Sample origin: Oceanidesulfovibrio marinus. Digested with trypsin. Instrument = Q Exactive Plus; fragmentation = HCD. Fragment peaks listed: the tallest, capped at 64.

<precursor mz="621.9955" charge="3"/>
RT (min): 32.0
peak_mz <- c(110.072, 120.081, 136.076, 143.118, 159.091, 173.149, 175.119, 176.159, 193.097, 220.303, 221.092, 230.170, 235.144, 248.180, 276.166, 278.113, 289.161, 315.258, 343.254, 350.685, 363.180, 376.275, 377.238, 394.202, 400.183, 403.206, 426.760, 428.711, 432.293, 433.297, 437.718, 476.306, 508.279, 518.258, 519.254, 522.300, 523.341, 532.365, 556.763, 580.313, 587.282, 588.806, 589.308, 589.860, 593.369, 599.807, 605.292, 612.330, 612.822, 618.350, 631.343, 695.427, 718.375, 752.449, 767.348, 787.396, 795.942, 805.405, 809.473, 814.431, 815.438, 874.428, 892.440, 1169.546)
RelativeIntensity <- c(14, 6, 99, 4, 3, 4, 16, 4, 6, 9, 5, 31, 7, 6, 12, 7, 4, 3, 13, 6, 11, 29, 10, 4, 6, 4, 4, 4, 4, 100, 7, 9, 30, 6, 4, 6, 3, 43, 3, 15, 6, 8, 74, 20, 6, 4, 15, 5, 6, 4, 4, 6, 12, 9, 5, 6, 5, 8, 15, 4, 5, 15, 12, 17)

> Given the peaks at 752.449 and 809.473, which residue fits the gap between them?
A residue mass of 57.021, that of glycine (G), matches the observed gap of 57.024.

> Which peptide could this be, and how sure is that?
[TMT6plex]-C[Carbamidomethyl]GASLSSYGGYVGK[TMT6plex]
Match confidence: 0.99

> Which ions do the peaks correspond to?
433.297: y(2), 136.076: imm. Y, 532.365: y(3), 230.170: intact tag, 376.275: y(1), 1169.546: b(10), 874.428: b(7)-H2O, 605.292: b(4), 809.473: y(6), 892.440: b(7), 718.375: b(5), 752.449: y(5), 805.405: b(6), 278.113: internal YGG, 587.282: b(4)-H2O, 518.258: b(3), 695.427: y(4), 787.396: b(6)-H2O, 193.097: internal YG-CO, 221.092: internal YG

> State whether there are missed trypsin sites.
There are none.

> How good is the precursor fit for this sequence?
Against the calculated m/z of 621.9940, the error is +2.4 ppm.

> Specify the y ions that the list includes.
y1, y2, y3, y4, y5 and y6.